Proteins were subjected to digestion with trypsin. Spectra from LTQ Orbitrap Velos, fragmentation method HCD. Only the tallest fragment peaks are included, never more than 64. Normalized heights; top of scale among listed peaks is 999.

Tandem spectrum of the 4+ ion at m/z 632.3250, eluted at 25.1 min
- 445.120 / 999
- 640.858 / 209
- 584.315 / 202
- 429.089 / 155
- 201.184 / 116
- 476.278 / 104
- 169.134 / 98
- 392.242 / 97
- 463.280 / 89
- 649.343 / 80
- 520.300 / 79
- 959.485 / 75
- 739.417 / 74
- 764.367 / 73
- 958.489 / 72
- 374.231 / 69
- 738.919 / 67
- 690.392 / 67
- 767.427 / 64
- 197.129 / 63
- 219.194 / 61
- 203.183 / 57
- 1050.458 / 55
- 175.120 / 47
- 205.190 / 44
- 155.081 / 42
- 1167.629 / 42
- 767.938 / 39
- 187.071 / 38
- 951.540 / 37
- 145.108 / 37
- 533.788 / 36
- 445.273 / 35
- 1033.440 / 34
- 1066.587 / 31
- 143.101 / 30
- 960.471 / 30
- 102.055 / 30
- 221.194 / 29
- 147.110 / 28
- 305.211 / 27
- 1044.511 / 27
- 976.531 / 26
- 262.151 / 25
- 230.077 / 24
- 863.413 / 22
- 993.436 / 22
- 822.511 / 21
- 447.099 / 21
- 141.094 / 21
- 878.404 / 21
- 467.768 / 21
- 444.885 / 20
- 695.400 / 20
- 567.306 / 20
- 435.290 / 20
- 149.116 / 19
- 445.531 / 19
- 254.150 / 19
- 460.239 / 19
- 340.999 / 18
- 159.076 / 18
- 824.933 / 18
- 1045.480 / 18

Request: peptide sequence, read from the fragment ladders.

With m/z 632.3250 and charge 4+, the precursor has a neutral mass of 2525.271 Da.

y ladder (C-terminus first), start = water + proton (19.018):
y1 175.120: +156.102 = R
y2 262.151: +87.031 = S
y4 822.511: +560.360 = a gap consistent with K(+304.21) + Q
y5 951.540: +129.029 = E
y6 1066.587: +115.047 = D
y7 1167.629: +101.042 = T
Difference between MH+ and the last y ion: 1358.65 = an unassigned stretch

The b-ion series, read from the N-terminus, with a start of 1.007 (one proton):
b1 392.242: +391.235 = S with the terminal +304.21
b2 463.280: +71.038 = A
b3 520.300: +57.020 = G
b4 649.343: +129.043 = E
b5 764.367: +115.024 = D
b6 878.404: +114.037 = N
b7 993.436: +115.032 = D
b8 1050.458: +57.022 = G

b 1050.458 plus y 1167.629 differs from the neutral mass plus two protons by 309.20 = an unassigned stretch

The steps fix [iTRAQ8plex]-SAGEDNDG(309.20 Da)TDE(560.360 Da)SR, where a mass stands for residues that they leave open.

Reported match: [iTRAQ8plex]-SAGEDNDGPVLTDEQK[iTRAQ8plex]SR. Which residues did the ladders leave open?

309.20 = PVL (calculated 309.205)
560.360 = QK[iTRAQ8plex] (calculated 560.359)
Total: 2525.282 Da calculated, 2525.271 Da from the precursor.

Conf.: confident
Marked peaks:
y8^2: 640.858
y7^2: 584.315
y5^2: 476.278
b1: 392.242
b2: 463.280
b4: 649.343
b3: 520.300
y10^2 iso1: 739.417
b5: 764.367
y10^2: 738.919
y9^2: 690.392
y11^2: 767.427
b8: 1050.458
y1: 175.120
y7: 1167.629
y11^2 iso1: 767.938
y5: 951.540
y6^2: 533.788
b2-H2O: 445.273
b8-NH3: 1033.440
y6: 1066.587
imm E: 102.055
intact tag: 305.211
y2: 262.151
b7: 993.436
y4: 822.511
b6: 878.404
y5-NH3^2: 467.768
a2: 435.290
int(GPV): 254.150
y12^2: 824.933